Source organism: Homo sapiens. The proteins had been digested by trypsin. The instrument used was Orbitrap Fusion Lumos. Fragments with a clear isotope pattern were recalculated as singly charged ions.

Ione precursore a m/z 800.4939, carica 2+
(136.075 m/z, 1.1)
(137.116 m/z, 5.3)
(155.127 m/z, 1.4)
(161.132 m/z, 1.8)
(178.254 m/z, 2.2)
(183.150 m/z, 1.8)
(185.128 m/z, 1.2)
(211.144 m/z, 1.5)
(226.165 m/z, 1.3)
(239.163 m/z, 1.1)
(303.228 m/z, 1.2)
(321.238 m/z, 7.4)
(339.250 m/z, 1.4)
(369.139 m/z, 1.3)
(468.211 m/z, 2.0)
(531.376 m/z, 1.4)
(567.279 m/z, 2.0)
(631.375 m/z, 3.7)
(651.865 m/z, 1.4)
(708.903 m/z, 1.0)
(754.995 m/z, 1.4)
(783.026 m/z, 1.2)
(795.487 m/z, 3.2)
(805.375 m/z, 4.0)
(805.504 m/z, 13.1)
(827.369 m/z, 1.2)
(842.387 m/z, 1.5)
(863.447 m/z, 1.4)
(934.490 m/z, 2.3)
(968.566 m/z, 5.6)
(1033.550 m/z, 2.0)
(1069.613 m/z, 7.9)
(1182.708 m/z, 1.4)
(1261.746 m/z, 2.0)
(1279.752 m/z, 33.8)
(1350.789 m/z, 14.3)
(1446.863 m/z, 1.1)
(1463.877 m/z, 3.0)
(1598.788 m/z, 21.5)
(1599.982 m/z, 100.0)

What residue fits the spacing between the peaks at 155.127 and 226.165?
Gap: 71.038 | Match: alanine (A) | Residue mass: 71.037

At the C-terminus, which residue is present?
The residue is lysine (K).

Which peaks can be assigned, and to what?
Imm-Y (136.075) | y1-H2O (137.116) | y1 (155.127) | y2 (226.165) | b3-H2O (303.228) | b3 (321.238) | y3 (339.250) | b5 (531.376) | b12(2+) (631.375) | b7 (795.487) | y8 (805.504) | y9 (968.566) | y10 (1069.613) | y11 (1182.708) | b12 (1261.746) | y12 (1279.752) | y13 (1350.789) | y14-NH3 (1446.863) | y14 (1463.877) | precursor (1599.982)

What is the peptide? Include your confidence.
K[Label:13C(6)15N(2)]LAPITYPQGLALAK[Label:13C(6)15N(2)] (prob. 99%)

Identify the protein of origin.
Ras-related C3 botulinum toxin substrate 2 (RAC2, P15153), residues 133 to 147.

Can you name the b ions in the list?
b3, b5, b7 and b12.